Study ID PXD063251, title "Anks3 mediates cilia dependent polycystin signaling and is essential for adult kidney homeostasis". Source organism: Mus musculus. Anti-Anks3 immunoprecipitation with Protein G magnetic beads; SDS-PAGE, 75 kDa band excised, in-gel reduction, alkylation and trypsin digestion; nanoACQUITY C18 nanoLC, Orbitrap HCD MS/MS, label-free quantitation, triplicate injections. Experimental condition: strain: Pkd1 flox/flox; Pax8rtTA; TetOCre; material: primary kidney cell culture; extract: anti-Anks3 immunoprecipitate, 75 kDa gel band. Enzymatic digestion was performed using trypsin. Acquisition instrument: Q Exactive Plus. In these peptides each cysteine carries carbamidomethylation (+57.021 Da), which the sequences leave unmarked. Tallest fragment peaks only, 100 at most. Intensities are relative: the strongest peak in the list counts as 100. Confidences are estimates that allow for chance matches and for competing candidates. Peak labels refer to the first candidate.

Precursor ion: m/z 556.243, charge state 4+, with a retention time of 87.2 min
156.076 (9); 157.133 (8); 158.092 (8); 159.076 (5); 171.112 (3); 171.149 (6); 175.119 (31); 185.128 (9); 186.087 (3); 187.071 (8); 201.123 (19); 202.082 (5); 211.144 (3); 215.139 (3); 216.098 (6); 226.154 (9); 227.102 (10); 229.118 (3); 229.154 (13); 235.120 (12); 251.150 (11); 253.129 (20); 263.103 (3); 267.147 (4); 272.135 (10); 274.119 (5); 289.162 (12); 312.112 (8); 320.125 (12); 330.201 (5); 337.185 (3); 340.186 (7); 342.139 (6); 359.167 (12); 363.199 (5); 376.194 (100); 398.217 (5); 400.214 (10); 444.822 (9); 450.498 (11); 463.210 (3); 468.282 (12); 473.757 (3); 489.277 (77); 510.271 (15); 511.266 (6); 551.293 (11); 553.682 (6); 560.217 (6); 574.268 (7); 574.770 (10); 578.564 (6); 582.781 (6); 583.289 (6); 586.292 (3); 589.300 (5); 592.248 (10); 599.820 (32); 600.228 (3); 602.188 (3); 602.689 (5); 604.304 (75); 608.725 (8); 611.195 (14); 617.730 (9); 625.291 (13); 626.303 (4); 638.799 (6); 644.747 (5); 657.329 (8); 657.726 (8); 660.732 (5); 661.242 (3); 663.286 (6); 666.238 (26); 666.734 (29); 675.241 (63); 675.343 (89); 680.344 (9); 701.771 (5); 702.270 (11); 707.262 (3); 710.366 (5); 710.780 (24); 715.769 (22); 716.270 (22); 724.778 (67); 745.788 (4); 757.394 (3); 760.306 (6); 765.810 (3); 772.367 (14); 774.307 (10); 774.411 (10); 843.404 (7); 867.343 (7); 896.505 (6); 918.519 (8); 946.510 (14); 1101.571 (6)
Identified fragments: 158.092 = y1-NH3; 159.076 = internal AD-CO; 171.112 = internal VA; 175.119 = y1; 187.071 = internal AD; 201.123 = internal IS; 202.082 = internal SN; 211.144 = internal LP; 226.154 = b2; 227.102 = internal PE; 229.118 = internal DI; 272.135 = y2-NH3; 289.162 = y2; 337.185 = b3-H2O; 340.186 = internal PEL; 359.167 = y3-NH3; 376.194 = y3; 468.282 = b4; 489.277 = y4; 560.217 = b10^2; 586.292 = y5-H2O; 604.304 = y5; 608.725 = b11-H2O^2; 617.730 = b11^2; 657.329 = y6-H2O; 666.238 = b12-H2O^2; 666.734 = b12-NH3^2; 675.241 = b12^2; 675.343 = y6; 715.769 = b13-H2O^2; 716.270 = b13-NH3^2; 724.778 = b13^2; 774.307 = b14^2; 774.411 = y7; 867.343 = b16^2
Best candidate: KPELPDGDNDDDVVADISNR with a calcium ion in place of two protons (+37.947 Da); the site is not settled (fairly high)
Precursor neutral mass: 2220.943 Da